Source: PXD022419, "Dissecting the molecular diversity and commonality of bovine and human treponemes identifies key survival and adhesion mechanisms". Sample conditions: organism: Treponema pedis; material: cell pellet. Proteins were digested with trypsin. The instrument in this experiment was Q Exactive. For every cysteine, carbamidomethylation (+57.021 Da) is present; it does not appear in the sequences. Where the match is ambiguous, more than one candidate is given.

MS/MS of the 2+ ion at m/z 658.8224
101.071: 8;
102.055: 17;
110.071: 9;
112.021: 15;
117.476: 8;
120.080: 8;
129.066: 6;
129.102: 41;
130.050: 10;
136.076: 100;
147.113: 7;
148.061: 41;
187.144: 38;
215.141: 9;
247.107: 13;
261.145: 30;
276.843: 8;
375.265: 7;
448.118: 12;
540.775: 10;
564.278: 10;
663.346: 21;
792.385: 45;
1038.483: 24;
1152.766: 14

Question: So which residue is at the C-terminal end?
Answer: Glutamate [E].

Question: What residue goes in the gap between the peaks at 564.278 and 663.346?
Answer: Here the gap is 99.068, a match for valine (V) with its residue mass of 99.068.

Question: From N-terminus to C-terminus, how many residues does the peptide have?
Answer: A total of 11 residues.

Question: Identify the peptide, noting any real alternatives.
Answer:
1. KSQGYVEYTIE: 99%

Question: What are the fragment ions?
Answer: {"101.071": "imm(Q)", "102.055": "imm(E)", "130.050": "y_1-H2O", "136.076": "imm(Y)", "148.061": "y_1", "187.144": "int TI-CO", "215.141": "int TI", "261.145": "y_2", "564.278": "b_5", "663.346": "b_6", "792.385": "b_7", "1038.483": "b_9-H2O"}

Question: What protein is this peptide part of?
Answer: Uncharacterized protein (TPE_2660, S5ZR32, Treponema pedis), residues 100 to 110.

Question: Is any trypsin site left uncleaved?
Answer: Number missed: 1, directly after K1.